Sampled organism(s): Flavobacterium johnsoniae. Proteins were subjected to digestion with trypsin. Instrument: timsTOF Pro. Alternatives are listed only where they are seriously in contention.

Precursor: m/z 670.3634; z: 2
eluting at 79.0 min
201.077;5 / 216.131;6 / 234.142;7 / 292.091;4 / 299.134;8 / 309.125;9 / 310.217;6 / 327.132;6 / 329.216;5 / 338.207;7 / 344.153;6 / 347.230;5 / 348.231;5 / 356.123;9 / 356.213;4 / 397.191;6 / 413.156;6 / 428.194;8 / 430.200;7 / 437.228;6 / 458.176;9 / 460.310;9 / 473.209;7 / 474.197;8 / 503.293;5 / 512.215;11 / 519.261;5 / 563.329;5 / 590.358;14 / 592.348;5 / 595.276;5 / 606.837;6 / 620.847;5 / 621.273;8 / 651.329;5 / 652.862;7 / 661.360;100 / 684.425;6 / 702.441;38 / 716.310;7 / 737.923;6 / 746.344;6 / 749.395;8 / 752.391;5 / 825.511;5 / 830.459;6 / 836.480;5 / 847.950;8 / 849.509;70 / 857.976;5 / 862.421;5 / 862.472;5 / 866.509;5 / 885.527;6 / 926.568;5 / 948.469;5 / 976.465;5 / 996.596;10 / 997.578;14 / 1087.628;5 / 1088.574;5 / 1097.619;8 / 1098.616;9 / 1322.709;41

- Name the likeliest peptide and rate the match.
  QNTFFLELLSK
Probability correct: 99%

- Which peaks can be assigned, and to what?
  234.14 -> y2, 347.23 -> y3, 460.31 -> y4, 702.44 -> y6, 849.51 -> y7, 996.60 -> y8, 1097.62 -> y9, 344.15 -> b3, 216.13 -> y2-H2O, 329.22 -> y3-H2O, 684.43 -> y6-H2O, 327.13 -> b3-NH3, 473.21 -> b4-H2O, 474.20 -> b4-NH3, 621.27 -> b5-NH3, 862.42 -> b7-H2O, 976.47 -> b8-NH3, 1088.57 -> b9-H2O, 661.36 -> parent-H2O 2+, 1098.62 -> y9 M+1

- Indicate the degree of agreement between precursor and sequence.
  The expected m/z is 670.3665, making the error -4.6 ppm.

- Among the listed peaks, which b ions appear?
  b3.